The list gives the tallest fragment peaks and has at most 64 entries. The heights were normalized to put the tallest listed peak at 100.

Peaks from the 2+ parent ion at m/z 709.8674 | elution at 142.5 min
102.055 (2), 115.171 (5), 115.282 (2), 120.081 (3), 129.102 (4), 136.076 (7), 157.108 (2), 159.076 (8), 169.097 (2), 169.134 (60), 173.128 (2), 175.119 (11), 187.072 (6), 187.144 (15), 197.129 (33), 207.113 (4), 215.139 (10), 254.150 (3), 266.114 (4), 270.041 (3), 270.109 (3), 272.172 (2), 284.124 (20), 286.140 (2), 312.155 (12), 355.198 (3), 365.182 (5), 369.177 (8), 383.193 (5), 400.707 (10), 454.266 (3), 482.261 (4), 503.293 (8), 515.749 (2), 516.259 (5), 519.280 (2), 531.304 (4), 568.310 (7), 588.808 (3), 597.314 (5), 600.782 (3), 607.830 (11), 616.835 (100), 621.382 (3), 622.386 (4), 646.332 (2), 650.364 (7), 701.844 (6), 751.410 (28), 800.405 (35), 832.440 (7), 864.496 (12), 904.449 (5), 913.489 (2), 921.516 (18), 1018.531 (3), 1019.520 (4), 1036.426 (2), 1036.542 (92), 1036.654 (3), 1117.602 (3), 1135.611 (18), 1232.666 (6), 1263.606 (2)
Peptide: DAPVN(+0.98)GITFSQLR (prob. 99%)
Mass error: +0.1 ppm
Matched intensity: 79%
Precursor neutral mass: 1417.720 Da
Fragment ions:
102.055 2 unknown
115.171 5 unknown
115.282 2 unknown
120.081 3 F immonium
129.102 4 unknown
136.076 7 unknown
157.108 2 y1-H2O+
159.076 8 a2+
169.097 2 internal-AP
169.134 60 internal-PV-CO
173.128 2 unknown
175.119 11 y1+
187.072 6 b2+
187.144 15 internal-IT-CO
197.129 33 internal-PV
207.113 4 unknown
215.139 10 internal-IT
254.150 3 unknown
266.114 4 b3-H2O+
270.041 3 unknown
270.109 3 unknown
272.172 2 unknown
284.124 20 b3+
286.140 2 internal-N(+0.98)GI
312.155 12 internal-PVN(+0.98)
355.198 3 a4+
365.182 5 b4-H2O+
369.177 8 internal-PVN(+0.98)G
383.193 5 b4+
400.707 10 unknown
454.266 3 unknown
482.261 4 internal-PVN(+0.98)GI
503.293 8 y4+
515.749 2 unknown
516.259 5 unknown
519.280 2 unknown
531.304 4 unknown
568.310 7 y10++
588.808 3 unknown
597.314 5 unknown
600.782 3 unknown
607.830 11 y11-H2O++
616.835 100 y11++
621.382 3 unknown
622.386 4 unknown
646.332 2 unknown
650.364 7 y5+
701.844 6 unknown
751.410 28 y6+
800.405 35 unknown
832.440 7 unknown
864.496 12 y7+
904.449 5 unknown
913.489 2 unknown
921.516 18 y8+
1018.531 3 y9-H2O+
1019.520 4 y9-NH3+
1036.426 2 unknown
1036.542 92 y9+
1036.654 3 unknown
1117.602 3 y10-H2O+
1135.611 18 y10+
1232.666 6 y11+
1263.606 2 unknown

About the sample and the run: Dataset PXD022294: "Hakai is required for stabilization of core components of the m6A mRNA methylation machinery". This one is from Drosophila melanogaster. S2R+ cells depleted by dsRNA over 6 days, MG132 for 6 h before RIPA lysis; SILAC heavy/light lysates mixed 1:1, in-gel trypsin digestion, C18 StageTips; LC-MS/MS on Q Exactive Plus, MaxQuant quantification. Experimental condition: strain: S2R+; material: cells; genotype: control knockdown (lacZ dsRNA). The proteins had been digested by trypsin. Acquisition details: instrument Q Exactive Plus, fragmentation HCD.